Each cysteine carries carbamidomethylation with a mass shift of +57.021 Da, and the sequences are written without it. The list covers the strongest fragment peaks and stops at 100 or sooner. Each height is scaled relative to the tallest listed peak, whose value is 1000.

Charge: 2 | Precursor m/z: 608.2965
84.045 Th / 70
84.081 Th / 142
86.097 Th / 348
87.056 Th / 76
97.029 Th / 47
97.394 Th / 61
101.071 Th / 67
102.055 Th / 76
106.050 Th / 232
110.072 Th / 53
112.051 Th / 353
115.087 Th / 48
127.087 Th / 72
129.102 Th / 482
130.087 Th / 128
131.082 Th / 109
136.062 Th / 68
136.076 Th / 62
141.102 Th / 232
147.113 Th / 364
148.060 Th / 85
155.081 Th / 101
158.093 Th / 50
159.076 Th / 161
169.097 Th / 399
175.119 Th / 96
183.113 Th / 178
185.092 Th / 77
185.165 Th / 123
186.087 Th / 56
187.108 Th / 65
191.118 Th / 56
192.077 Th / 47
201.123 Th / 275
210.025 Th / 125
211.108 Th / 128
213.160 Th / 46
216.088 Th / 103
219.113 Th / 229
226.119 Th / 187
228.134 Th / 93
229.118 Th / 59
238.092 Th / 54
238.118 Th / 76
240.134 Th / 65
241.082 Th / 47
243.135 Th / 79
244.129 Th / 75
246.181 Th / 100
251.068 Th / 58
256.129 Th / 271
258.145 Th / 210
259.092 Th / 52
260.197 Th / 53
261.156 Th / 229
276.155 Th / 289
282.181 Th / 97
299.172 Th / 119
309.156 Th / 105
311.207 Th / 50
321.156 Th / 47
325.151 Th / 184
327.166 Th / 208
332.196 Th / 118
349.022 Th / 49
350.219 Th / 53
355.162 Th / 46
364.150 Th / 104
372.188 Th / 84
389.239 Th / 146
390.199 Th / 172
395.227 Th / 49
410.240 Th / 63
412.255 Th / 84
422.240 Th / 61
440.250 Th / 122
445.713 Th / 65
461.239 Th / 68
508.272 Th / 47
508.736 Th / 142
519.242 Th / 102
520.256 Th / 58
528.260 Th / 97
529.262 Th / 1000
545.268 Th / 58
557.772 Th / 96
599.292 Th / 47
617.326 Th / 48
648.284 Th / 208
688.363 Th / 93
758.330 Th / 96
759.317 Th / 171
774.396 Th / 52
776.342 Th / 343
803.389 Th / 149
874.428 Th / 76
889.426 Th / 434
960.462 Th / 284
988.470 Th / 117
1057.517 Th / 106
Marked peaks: 147.113: y1 +K, 261.156: y2 +N, 390.199: y3 +E, 519.242: y4 +E, 648.284: y5 +E, 776.342: y6 +Q, 889.426: y7 +L, 960.462: y8 +A, 1057.517: y9 +P, 529.262: y9^2, 557.772: y10^2 +G, 159.076: b2 +TG, 256.129: b3 +P, 327.166: b4 +A, 440.250: b5 +L, 129.102: y1-H2O, 130.087: y1-NH3, 244.129: y2-NH3, 372.188: y3-H2O, 758.330: y6-H2O, 759.317: y6-NH3, 520.256: y9-H2O^2, 238.118: b3-H2O, 309.156: b4-H2O, 422.240: b5-H2O, 131.082: a2, 228.134: a3, 299.172: a4, 412.255: a5, 599.292: p-H2O^2, 127.087: int. GP-CO, 141.102: int. PA-CO, 155.081: int. GP, 169.097: int. PA, 226.119: int. GPA, 241.082: int. EE-H2O, 259.092: int. EE, 282.181: int. PAL, 410.240: int. PALQ, 84.045: Imm-E-H2O, 84.081: Imm-K-NH3, 86.097: Imm-L/I, 87.056: Imm-N, 101.071: Imm-Q, 102.055: Imm-E
Peptide matches:
#1 TGPALQEEENK, probability 0.99
Formula: C50H82N14O21; Calculated monoisotopic mass: 1214.5779 Da; Explained intensity: 59%; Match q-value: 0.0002; Protein: Apoptosis inhibitor 5 (PLOB_00014711, A0ABN8R4G5); Taxon: Porites lobata; Order taken from the database: none

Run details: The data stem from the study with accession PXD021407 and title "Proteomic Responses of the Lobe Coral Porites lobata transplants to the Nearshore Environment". The biological material was derived from Porites lobata. Conditions of this sample: material: coral fragment; extract: host S9 post-mitochondrial protein fraction, tryptic digest. Protease used: trypsin. The fragmentation method was HCD, and the measurements were made on Q Exactive.